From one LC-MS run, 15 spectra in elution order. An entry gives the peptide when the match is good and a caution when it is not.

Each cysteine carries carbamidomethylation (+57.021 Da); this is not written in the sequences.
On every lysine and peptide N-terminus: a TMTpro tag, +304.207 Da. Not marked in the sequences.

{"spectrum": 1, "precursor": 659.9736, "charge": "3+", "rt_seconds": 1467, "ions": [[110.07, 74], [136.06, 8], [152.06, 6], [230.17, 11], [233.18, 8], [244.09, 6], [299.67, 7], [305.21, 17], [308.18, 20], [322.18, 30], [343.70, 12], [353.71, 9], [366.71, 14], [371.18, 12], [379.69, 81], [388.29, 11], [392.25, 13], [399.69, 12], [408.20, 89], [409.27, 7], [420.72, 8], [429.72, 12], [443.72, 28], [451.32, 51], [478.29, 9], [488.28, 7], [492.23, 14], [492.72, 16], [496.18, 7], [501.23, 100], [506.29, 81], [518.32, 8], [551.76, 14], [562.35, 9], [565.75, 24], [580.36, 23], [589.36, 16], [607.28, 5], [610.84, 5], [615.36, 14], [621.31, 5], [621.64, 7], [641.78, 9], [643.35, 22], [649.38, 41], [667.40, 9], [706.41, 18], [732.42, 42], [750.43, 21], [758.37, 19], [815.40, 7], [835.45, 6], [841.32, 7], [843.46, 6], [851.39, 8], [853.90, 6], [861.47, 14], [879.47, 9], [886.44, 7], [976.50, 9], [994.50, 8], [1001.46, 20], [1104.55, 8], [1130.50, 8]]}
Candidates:
1. SNHDGADET[+79.9663]SEK (75%)
2. SNHDGADETS[+79.9663]EK (20%)
These differ only in where the modification sits.
Peak identities (top candidate): 110.07 (immonium H), 244.09 (int(DGA)), 305.21 (cleaved tag), 322.18 (b3^2), 371.18 (b4-NH3^2), 379.69 (b4^2), 392.25 (b1), 399.69 (b5-NH3^2), 408.20 (b5^2), 443.72 (b6^2), 451.32 (y1), 478.29 (a2), 488.28 (b2-H2O), 492.23 (b7-H2O^2), 492.72 (b7-NH3^2), 501.23 (b7^2), 506.29 (b2), 562.35 (y2-H2O), 565.75 (b8^2), 580.36 (y2), 607.28 (b9-H3PO4^2), 615.36 (a3), 643.35 (b3), 649.38 (y3-H2O), 667.40 (y3), 750.43 (y4-H3PO4), 758.37 (b4), 815.40 (b5), 879.47 (y5-H3PO4), 886.44 (b6), 994.50 (y6-H3PO4), 1001.46 (b7), 1130.50 (b8)

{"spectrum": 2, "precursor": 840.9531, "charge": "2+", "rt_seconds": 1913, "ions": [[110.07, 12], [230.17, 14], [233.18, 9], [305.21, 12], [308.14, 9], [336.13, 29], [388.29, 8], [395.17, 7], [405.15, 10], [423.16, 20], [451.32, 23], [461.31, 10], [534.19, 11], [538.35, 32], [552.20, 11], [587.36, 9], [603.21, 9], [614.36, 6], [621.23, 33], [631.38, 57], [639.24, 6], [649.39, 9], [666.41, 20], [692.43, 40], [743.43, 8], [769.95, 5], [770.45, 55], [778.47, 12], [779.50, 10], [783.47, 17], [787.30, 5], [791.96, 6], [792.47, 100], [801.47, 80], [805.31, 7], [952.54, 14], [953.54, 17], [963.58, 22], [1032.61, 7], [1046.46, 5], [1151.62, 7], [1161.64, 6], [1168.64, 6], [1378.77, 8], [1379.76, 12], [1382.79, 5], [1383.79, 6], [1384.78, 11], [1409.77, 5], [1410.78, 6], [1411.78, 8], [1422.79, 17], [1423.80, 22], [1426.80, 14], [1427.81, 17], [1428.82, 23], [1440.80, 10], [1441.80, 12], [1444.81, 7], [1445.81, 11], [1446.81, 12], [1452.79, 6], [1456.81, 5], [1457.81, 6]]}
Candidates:
1. RTS[+79.9663]PYPGSK (90%)
2. RT[+79.9663]SPYPGSK (5%)
These differ only in where the modification sits.
Mods: phosphorylation on S3 | Theoretical neutral mass: 1679.8893 Da | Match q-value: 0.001
Peak identities (top candidate): 305.21 (cleaved tag), 451.32 (y1), 461.31 (b1), 538.35 (y2), 631.38 (b3-H3PO4), 692.43 (y4), 791.96 (precursor-H3PO4^2), 952.54 (y6)

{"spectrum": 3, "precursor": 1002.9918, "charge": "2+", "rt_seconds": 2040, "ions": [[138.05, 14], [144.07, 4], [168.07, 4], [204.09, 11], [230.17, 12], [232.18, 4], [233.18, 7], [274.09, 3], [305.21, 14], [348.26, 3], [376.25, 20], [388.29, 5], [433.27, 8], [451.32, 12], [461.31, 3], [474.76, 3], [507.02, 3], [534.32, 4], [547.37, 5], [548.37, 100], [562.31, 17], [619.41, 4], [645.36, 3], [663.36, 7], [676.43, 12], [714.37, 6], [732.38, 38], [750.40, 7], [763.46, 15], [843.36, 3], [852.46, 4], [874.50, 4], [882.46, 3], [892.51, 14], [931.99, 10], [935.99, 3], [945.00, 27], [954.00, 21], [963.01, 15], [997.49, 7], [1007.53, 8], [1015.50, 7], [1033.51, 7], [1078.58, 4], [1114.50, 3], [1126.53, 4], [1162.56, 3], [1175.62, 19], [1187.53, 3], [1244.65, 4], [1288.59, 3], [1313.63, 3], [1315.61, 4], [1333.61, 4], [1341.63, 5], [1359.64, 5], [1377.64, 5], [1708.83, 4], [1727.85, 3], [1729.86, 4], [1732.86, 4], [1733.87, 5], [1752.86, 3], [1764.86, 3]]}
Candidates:
1. AGETS[+79.9663]PADESGAPK (99%)
Mods: phosphorylation on S5 | Theoretical neutral mass: 2003.9698 Da | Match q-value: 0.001
Peak identities: 305.21 (cleaved tag), 348.26 (a1), 376.25 (b1), 433.27 (b2), 451.32 (y1), 534.32 (a3), 548.37 (y2), 562.31 (b3), 619.41 (y3), 645.36 (b4-H2O), 663.36 (b4), 676.43 (y4), 732.38 (b5-H3PO4), 763.46 (y5), 874.50 (y6-H2O), 892.51 (y6), 954.00 (precursor-H3PO4^2), 1007.53 (y7), 1015.50 (b8-H3PO4), 1078.58 (y8), 1175.62 (y9), 1244.65 (y10-H3PO4), 1288.59 (b11-H3PO4), 1359.64 (b12-H3PO4)

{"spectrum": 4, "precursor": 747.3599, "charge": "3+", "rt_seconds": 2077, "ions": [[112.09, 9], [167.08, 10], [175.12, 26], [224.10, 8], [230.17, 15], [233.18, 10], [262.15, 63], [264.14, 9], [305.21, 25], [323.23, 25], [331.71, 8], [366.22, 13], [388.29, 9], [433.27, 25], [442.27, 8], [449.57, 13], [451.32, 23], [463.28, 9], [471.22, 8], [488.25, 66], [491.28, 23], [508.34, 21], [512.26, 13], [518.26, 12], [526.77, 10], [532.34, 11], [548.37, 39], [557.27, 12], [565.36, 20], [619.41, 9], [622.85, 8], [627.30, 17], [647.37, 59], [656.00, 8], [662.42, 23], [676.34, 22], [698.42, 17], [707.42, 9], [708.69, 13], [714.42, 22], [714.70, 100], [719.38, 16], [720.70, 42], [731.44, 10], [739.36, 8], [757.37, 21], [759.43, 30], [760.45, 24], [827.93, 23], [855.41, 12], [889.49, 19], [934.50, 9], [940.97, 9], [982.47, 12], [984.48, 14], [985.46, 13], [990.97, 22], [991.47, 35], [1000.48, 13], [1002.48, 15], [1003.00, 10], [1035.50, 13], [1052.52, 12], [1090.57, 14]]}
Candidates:
1. QVDLESNPQNRS[+79.9663]PESR (99%)
Mods: phosphorylation on S12 | Theoretical neutral mass: 2239.0555 Da | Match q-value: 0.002
Peak identities: 112.09 (immonium R-NH3), 175.12 (y1), 262.15 (y2), 305.21 (cleaved tag), 433.27 (b1), 471.22 (y4-NH3), 488.25 (y4), 526.77 (y9-H3PO4^2), 532.34 (b2), 557.27 (y5-H3PO4), 627.30 (y11-H3PO4^2), 647.37 (b3), 714.70 (precursor-H3PO4^3), 760.45 (b4), 827.93 (b12-H3PO4^2), 855.41 (y15-H3PO4^2), 889.49 (b5), 940.97 (b14-H3PO4^2), 1052.52 (y9-H3PO4), 1090.57 (b7)

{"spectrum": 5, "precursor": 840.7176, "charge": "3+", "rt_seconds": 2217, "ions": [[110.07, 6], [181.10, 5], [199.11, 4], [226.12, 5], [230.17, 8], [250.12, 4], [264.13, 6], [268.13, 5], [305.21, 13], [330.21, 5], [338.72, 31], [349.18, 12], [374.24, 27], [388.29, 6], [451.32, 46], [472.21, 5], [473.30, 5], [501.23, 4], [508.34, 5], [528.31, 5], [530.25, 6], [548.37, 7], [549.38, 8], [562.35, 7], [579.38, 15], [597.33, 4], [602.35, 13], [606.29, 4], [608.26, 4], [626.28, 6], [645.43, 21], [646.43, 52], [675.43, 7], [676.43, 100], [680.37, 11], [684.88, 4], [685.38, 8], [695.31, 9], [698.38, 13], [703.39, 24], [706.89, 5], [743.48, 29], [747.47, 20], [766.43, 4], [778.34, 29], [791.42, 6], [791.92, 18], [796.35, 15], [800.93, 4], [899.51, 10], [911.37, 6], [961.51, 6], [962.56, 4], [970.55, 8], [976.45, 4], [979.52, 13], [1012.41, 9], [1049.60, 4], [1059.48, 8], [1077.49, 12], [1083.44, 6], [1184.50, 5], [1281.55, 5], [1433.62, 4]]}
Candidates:
1. S[+79.9663]PGS[+79.9663]TPTT[+79.9663]PTSSQAPQK (45%)
2. S[+79.9663]PGST[+79.9663]PTT[+79.9663]PTSSQAPQK (35%)
These differ only in where the modification sits.
Peak identities (top candidate): 305.21 (cleaved tag), 330.21 (y3-NH3^2), 338.72 (y3^2), 374.24 (y4^2), 451.32 (y1), 472.21 (b1), 501.23 (int(PTSSQ)), 528.31 (b3-H3PO4), 562.35 (y2-NH3), 579.38 (y2), 626.28 (b3), 676.43 (y3), 695.31 (b4-H3PO4), 747.47 (y4), 962.56 (y6), 976.45 (y15^2), 1049.60 (y7)

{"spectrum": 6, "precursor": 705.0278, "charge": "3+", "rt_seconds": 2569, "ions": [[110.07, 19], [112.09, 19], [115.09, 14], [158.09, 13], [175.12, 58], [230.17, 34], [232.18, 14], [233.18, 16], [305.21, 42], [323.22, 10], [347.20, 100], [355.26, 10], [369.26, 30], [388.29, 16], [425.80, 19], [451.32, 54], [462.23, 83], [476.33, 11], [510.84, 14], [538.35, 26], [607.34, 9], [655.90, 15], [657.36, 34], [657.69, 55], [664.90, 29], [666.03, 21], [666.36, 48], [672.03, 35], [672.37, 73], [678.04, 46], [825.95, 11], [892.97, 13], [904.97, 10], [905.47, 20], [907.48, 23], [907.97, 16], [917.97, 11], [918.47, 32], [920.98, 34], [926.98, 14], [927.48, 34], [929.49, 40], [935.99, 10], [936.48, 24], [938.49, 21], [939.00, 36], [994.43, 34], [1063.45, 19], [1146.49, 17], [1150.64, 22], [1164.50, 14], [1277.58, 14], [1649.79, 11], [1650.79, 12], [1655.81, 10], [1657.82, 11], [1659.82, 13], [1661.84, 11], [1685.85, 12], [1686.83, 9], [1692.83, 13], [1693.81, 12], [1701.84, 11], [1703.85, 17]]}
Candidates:
1. KLTS[+79.9663]SGCIDDATR via the M+1 peak (95%)
Mods: phosphorylation on S4 | Theoretical neutral mass: 2111.0579 Da | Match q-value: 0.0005
Peak identities: 112.09 (immonium R-NH3), 158.09 (y1-NH3), 175.12 (y1), 305.21 (cleaved tag), 347.20 (y3), 369.26 (b1^2), 425.80 (b2^2), 462.23 (y4), 476.33 (b3^2), 510.84 (b4-H3PO4^2), 672.03 (precursor-H3PO4^3), 672.37 (precursor-H3PO4^3 isotope), 994.43 (y9), 1063.45 (y10-H3PO4), 1164.50 (y11-H3PO4), 1277.58 (y12-H3PO4)

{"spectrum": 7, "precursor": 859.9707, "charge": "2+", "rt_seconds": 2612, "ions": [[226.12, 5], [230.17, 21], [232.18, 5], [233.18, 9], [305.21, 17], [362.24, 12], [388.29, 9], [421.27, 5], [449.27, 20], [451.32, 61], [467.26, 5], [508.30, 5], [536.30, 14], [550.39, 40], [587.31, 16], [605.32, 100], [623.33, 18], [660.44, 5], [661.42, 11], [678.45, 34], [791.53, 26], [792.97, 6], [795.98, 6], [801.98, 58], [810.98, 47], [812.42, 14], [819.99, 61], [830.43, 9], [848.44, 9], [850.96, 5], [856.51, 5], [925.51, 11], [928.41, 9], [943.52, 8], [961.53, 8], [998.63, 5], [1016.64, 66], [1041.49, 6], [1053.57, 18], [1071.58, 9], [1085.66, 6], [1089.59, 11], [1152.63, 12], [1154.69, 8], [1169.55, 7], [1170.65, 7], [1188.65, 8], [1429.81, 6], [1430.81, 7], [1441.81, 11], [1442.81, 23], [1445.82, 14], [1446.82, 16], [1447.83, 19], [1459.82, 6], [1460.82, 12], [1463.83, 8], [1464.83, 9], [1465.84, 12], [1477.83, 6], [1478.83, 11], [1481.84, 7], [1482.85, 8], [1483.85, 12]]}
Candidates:
1. GSSS[+79.9663]PQLQVK (99%)
Mods: phosphorylation on S4 | Theoretical neutral mass: 1717.9261 Da | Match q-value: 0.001
Peak identities: 226.12 (int(PQ)), 305.21 (cleaved tag), 362.24 (b1), 421.27 (a2), 449.27 (b2), 451.32 (y1), 467.26 (int(PQLQ)), 508.30 (a3), 536.30 (b3), 550.39 (y2), 605.32 (b4-H3PO4), 660.44 (y3-H2O), 661.42 (y3-NH3), 678.45 (y3), 791.53 (y4), 810.98 (precursor-H3PO4^2), 830.43 (b6-H3PO4), 850.96 (precursor-H2O^2), 928.41 (b6), 943.52 (b7-H3PO4), 1016.64 (y6), 1041.49 (b7), 1071.58 (b8-H3PO4), 1085.66 (y7-H3PO4), 1169.55 (b8), 1170.65 (b9-H3PO4)

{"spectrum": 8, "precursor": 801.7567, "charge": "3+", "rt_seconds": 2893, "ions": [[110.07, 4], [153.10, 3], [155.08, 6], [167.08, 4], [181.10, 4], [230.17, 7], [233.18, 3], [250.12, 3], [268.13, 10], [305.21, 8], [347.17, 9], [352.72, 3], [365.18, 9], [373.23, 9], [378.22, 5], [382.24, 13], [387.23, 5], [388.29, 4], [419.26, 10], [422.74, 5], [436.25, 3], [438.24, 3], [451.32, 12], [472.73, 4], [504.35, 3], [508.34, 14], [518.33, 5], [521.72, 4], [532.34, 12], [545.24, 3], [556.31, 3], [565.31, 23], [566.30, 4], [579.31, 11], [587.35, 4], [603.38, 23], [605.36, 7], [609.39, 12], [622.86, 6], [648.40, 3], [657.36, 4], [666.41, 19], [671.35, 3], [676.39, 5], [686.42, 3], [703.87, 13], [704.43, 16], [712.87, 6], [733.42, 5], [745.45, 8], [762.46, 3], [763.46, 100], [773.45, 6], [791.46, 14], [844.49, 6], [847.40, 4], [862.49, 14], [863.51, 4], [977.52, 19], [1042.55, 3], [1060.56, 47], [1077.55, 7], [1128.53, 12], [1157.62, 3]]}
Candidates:
1. NLATSADT[+79.9663]PPSTVPGTGK via the M+1 peak (99%)
Mods: phosphorylation on T8 | Theoretical neutral mass: 2401.2387 Da | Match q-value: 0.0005
Peak identities: 155.08 (int(PG)), 305.21 (cleaved tag), 373.23 (y5-H2O^2), 382.24 (y5^2), 419.26 (b1), 451.32 (y1), 504.35 (a2), 508.34 (y2), 532.34 (b2), 603.38 (b3), 609.39 (y3), 622.86 (y10^2), 648.40 (y4-H2O), 666.41 (y4), 686.42 (b4-H2O), 704.43 (b4), 745.45 (y5-H2O), 763.46 (y5), 773.45 (b5-H2O), 791.46 (b5), 844.49 (b6-H2O), 862.49 (b6), 977.52 (b7), 1060.56 (b8-H3PO4), 1157.62 (b9-H3PO4)

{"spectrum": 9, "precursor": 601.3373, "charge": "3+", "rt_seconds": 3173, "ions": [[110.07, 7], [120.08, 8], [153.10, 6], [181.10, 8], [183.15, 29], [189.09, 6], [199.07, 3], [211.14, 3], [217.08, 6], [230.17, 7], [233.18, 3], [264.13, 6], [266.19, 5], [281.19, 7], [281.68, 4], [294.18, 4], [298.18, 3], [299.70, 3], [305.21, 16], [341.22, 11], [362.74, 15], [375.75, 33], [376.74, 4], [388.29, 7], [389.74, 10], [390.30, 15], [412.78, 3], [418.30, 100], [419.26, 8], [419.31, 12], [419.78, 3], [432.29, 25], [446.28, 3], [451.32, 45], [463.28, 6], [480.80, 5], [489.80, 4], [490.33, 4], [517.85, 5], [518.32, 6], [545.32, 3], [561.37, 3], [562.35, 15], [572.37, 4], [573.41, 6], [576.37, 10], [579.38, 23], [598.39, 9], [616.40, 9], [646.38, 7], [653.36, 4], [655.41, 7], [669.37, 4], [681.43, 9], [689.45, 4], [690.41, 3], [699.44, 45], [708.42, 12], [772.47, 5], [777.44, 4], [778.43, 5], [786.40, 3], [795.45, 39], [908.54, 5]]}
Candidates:
1. LPTT[+79.9663]PISEQK (95%)
Mods: phosphorylation on T4 | Theoretical neutral mass: 1800.9884 Da | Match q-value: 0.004
Peak identities: 183.15 (int(PI-CO)), 189.09 (int(SE-CO)), 199.07 (int(SE-H2O)), 211.14 (int(PI)), 217.08 (int(SE)), 281.68 (y2-NH3^2), 298.18 (int(PIS)), 305.21 (cleaved tag), 390.30 (a1), 418.30 (b1), 451.32 (y1), 561.37 (y2-H2O), 562.35 (y2-NH3), 579.38 (y2), 598.39 (b3-H2O), 616.40 (b3), 690.41 (y3-H2O), 699.44 (b4-H3PO4), 708.42 (y3), 777.44 (y4-H2O), 778.43 (y4-NH3), 795.45 (y4), 908.54 (y5)

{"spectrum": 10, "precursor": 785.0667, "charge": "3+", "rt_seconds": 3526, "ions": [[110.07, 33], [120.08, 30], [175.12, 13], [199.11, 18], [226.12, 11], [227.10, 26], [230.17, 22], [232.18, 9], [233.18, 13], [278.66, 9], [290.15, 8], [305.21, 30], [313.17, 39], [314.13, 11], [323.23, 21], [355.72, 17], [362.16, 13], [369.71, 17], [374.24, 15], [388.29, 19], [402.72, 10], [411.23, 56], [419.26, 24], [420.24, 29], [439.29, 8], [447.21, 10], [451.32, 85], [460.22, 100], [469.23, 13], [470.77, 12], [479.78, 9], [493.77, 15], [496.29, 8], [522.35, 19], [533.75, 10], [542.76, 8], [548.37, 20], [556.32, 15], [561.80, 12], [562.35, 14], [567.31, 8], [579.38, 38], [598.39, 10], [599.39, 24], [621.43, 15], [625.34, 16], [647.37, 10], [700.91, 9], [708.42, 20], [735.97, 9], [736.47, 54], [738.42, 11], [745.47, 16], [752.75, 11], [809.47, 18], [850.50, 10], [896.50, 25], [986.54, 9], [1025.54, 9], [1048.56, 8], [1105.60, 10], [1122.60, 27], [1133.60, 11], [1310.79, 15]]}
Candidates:
1. NHS[+79.9663]LTFFPESTEQK (99%)
Mods: phosphorylation on S3 | Theoretical neutral mass: 2352.1648 Da | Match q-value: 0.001
Peak identities: 110.07 (immonium H), 120.08 (immonium F), 199.11 (int(PE-CO)), 227.10 (int(PE)), 278.66 (b2^2), 305.21 (cleaved tag), 313.17 (b3-H3PO4^2), 314.13 (int(PES)), 362.16 (b3^2), 369.71 (b4-H3PO4^2), 419.26 (b1), 420.24 (b5-H3PO4^2), 451.32 (y1), 460.22 (b5-H2O^2), 469.23 (b5^2), 493.77 (b6-H3PO4^2), 533.75 (b6-H2O^2), 542.76 (b6^2), 556.32 (b2), 561.80 (y7^2), 562.35 (y2-NH3), 567.31 (b7-H3PO4^2), 579.38 (y2), 625.34 (b3-H3PO4), 708.42 (y3), 738.42 (b4-H3PO4), 809.47 (y4), 896.50 (y5), 986.54 (b6-H3PO4), 1025.54 (y6), 1122.60 (y7), 1133.60 (b7-H3PO4)

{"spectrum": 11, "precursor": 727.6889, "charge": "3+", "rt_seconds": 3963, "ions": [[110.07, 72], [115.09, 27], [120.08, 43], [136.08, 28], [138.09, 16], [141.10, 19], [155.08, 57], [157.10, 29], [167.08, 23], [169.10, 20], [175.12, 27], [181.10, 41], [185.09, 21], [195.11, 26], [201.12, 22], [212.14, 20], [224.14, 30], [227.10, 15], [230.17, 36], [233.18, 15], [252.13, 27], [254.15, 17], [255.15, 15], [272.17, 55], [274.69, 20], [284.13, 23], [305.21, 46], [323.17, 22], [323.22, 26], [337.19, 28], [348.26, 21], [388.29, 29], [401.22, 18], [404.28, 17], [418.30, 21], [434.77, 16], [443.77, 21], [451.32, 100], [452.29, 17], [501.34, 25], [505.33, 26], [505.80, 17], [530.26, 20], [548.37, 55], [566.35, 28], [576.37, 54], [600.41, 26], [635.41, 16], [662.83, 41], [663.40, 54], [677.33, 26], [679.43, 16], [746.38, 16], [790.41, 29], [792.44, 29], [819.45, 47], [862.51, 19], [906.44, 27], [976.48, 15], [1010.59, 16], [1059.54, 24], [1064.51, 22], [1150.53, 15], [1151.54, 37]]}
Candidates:
1. LSASS[+79.9663]SISSADLFEEPR via the M+1 peak (60%)
2. LSASSS[+79.9663]ISSADLFEEPR via the M+1 peak (35%)
These differ only in where the modification sits.
Peak identities (top candidate): 120.08 (immonium F), 175.12 (y1), 255.15 (y2-NH3), 272.17 (y2), 305.21 (cleaved tag), 418.30 (b1), 505.33 (b2), 530.26 (y4), 548.37 (a3), 576.37 (b3), 635.41 (a4), 663.40 (b4), 677.33 (y5), 790.41 (y6), 819.45 (b6-H3PO4), 976.48 (y8), 1150.53 (y10), 1151.54 (y10 isotope)

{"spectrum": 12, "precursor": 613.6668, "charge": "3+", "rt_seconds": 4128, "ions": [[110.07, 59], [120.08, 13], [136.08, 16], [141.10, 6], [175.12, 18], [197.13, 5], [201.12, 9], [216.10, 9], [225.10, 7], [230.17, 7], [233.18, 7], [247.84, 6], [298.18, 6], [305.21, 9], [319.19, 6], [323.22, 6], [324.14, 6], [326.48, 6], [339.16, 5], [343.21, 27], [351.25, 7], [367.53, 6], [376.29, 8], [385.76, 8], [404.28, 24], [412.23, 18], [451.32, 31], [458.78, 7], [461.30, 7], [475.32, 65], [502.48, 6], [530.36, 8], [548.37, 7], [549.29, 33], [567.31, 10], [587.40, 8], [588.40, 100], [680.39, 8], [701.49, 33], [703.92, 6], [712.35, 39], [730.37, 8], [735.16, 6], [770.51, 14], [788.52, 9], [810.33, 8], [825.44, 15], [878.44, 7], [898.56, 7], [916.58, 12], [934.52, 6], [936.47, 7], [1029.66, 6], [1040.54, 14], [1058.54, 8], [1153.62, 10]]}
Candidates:
1. VALLSQLYHS[+79.9663]PAR (99%)
Mods: phosphorylation on S10 | Theoretical neutral mass: 1837.9776 Da
Peak identities: 110.07 (immonium H), 136.08 (immonium Y), 175.12 (y1), 201.12 (int(LS)), 216.10 (int(SQ)), 305.21 (cleaved tag), 324.14 (y5^2), 343.21 (y3), 376.29 (a1), 404.28 (b1), 412.23 (y4-H3PO4), 475.32 (b2), 549.29 (y5-H3PO4), 588.40 (b3), 701.49 (b4), 712.35 (y6-H3PO4), 770.51 (b5-H2O), 788.52 (b5), 810.33 (y6), 825.44 (y7-H3PO4), 898.56 (b6-H2O), 916.58 (b6), 1029.66 (b7), 1040.54 (y9-H3PO4), 1153.62 (y10-H3PO4)

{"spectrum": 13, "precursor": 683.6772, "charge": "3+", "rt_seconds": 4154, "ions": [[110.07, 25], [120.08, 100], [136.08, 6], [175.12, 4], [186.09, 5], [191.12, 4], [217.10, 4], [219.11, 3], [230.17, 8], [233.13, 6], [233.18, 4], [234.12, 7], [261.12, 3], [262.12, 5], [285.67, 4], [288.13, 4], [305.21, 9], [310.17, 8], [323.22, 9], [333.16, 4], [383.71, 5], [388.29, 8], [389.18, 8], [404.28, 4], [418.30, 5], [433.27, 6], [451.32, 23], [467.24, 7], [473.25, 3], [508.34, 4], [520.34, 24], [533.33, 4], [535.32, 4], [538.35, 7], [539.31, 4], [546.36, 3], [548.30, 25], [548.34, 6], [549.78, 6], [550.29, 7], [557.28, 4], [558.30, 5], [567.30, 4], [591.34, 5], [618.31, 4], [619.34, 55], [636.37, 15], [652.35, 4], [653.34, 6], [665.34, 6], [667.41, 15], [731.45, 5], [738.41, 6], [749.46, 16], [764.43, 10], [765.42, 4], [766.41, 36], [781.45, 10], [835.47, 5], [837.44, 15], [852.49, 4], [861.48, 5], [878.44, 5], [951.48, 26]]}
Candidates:
1. QDAFANFANFS[+79.9663]K via the M+1 peak (99%)
Mods: phosphorylation on S11 | Theoretical neutral mass: 2047.0061 Da | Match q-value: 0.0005
Peak identities: 120.08 (immonium F), 186.09 (int(AN)), 191.12 (int(AF-CO)), 219.11 (int(AF)), 234.12 (int(NF-CO)), 262.12 (int(NF)), 305.21 (cleaved tag), 333.16 (int(FAN)), 433.27 (b1), 451.32 (y1), 520.34 (y2-H3PO4), 548.30 (b2), 591.34 (a3), 618.31 (y2), 619.34 (b3), 667.41 (y3-H3PO4), 738.41 (a4), 766.41 (b4), 781.45 (y4-H3PO4), 837.44 (b5), 852.49 (y5-H3PO4), 951.48 (b6)

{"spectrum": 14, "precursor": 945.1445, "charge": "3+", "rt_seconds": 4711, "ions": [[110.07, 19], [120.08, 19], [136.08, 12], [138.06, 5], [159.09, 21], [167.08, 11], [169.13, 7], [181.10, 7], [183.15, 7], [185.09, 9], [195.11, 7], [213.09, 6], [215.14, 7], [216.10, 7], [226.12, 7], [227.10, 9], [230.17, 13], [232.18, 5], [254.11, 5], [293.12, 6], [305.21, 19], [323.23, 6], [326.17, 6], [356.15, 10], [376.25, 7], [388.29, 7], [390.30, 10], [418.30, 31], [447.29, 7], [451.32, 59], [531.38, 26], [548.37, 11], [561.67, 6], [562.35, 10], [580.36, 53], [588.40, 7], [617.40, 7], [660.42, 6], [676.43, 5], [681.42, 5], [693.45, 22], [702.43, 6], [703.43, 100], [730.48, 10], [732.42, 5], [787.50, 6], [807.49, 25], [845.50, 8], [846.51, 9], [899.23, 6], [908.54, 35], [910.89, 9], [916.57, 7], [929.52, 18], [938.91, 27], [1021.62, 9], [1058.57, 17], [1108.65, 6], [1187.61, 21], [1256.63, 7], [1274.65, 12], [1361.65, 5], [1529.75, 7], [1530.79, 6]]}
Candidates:
1. ILGDPEEESWS[+79.9663]PSLTNLEK via the M+1 peak (95%)
Mods: phosphorylation on S11 | Theoretical neutral mass: 2831.4127 Da | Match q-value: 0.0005
Peak identities: 159.09 (immonium W), 167.08 (int(PS-H2O)), 185.09 (int(PS)), 213.09 (int(DP)), 215.14 (int(LT)), 216.10 (int(TN)), 227.10 (int(PE)), 305.21 (cleaved tag), 356.15 (int(PEE)), 390.30 (a1), 418.30 (b1), 451.32 (y1), 531.38 (b2), 562.35 (y2-H2O), 580.36 (y2), 588.40 (b3), 676.43 (y3-NH3), 693.45 (y3), 703.43 (b4), 807.49 (y4), 908.54 (y5), 929.52 (b6), 1021.62 (y6), 1058.57 (b7), 1108.65 (y7), 1187.61 (b8), 1256.63 (b9-H2O), 1274.65 (b9), 1529.75 (b11-H3PO4)

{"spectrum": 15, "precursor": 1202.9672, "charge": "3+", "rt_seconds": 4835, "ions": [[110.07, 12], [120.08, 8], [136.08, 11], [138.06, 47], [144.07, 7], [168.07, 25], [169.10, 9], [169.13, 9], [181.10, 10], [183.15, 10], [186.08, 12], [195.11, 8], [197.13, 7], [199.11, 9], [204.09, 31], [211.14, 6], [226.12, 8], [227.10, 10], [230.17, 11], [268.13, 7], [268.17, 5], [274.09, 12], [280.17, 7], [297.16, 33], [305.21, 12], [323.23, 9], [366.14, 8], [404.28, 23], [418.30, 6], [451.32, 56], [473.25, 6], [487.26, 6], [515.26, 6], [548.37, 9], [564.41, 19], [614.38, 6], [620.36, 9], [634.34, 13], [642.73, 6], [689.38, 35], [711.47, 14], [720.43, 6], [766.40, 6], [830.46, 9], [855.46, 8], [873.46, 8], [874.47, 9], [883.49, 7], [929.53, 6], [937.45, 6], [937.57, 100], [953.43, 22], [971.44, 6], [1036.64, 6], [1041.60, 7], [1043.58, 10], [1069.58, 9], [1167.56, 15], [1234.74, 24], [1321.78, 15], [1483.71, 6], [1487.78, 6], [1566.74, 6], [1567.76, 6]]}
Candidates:
1. VSES[+79.9663]PSPVTTNTPAQFASVSPTVPEFLK via the M+1 peak (85%)
Mods: phosphorylation on S4 | Theoretical neutral mass: 3604.8563 Da | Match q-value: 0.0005
Peak identities: 120.08 (immonium F), 169.10 (int(PA)), 169.13 (int(PV-CO)), 181.10 (int(TP-H2O)), 197.13 (int(PV)), 199.11 (int(TP)), 227.10 (int(PE)), 297.16 (int(PAQ)), 305.21 (cleaved tag), 404.28 (b1), 451.32 (y1), 515.26 (int(PAQFA)), 564.41 (y2), 620.36 (b3), 689.38 (b4-H3PO4), 711.47 (y3), 873.46 (b6-H3PO4), 874.47 (b6-H3PO4 isotope), 937.57 (y5), 953.43 (b6-H2O), 971.44 (b6), 1036.64 (y6), 1069.58 (b8-H3PO4), 1167.56 (b8), 1234.74 (y8), 1321.78 (y9), 1483.71 (b11), 1566.74 (b12-H2O), 1567.76 (b12-H2O isotope)

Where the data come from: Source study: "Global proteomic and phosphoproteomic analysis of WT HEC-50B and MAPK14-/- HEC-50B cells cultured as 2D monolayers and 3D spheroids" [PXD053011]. The sample comes from Homo sapiens. Sample details: strain: HEC-50B; material: cells; time: 12 days culture; extract: phosphopeptides (Fe-NTA enrichment); mixed conditions: wild type and MAPK14 knockout, 2D monolayer and 3D spheroid; fraction: 4. enzyme=trypsin. The spectra come from Orbitrap Exploris 480, and fragmentation was by HCD.